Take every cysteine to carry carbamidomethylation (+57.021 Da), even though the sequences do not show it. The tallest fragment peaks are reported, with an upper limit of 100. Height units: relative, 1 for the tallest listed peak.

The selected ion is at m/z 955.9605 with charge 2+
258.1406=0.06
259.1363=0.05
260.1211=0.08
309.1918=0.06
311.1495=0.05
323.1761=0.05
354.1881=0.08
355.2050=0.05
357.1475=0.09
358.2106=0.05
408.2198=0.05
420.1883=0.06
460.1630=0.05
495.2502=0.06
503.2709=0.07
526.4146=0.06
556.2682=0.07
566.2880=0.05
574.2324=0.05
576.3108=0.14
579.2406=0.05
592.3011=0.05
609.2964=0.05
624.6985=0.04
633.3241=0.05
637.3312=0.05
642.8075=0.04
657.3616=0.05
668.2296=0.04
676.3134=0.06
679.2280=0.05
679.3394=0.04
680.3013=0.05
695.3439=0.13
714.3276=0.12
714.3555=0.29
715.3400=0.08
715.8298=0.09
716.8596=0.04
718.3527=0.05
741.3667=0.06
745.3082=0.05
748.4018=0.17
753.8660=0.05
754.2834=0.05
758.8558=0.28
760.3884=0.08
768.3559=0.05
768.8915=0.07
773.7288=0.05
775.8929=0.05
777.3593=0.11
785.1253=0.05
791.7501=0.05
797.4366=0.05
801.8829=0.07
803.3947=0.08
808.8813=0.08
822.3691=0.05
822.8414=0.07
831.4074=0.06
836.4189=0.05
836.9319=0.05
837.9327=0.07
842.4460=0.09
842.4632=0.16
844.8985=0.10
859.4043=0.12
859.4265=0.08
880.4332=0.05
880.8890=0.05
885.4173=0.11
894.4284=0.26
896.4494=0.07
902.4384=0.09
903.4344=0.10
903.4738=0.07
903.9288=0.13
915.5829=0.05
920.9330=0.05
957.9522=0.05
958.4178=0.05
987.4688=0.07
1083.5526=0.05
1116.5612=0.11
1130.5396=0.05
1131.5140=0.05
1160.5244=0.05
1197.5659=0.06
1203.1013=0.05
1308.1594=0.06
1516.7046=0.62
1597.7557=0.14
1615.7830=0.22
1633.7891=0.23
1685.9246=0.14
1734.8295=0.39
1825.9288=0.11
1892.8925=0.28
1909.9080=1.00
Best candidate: NAGNPFLKPEESYSVTAS
Conf.: 0.75
Measured neutral mass: 1909.906 Da
Interpreted peaks:
260.1211: y3-18
357.1475: b4
358.2106: int(PFL)
609.2964: y6-18
642.8075: b12(2+)
714.3276: y7
714.3555: b7
715.3400: b13-18(2+)
715.8298: b13-17(2+)
758.8558: b14-18(2+)
768.8915: y14-18(2+)
808.8813: b15-17(2+)
842.4460: b8
859.4043: b16-17(2+)
894.4284: b17-18(2+)
903.4344: b17(2+)
903.9288: b17(2+) iso1
1197.5659: b11
1516.7046: b14-18
1615.7830: b15-18
1633.7891: b15
1734.8295: b16

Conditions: The origin of the sample is Caulobacter vibrioides NA1000. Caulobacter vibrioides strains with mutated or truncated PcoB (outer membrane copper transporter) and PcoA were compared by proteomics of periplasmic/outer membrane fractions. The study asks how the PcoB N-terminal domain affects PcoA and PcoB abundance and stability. Recorded for this sample: strain: NA1000; medium: PYE. The protease used was trypsin. MS instrument: timsTOF Pro.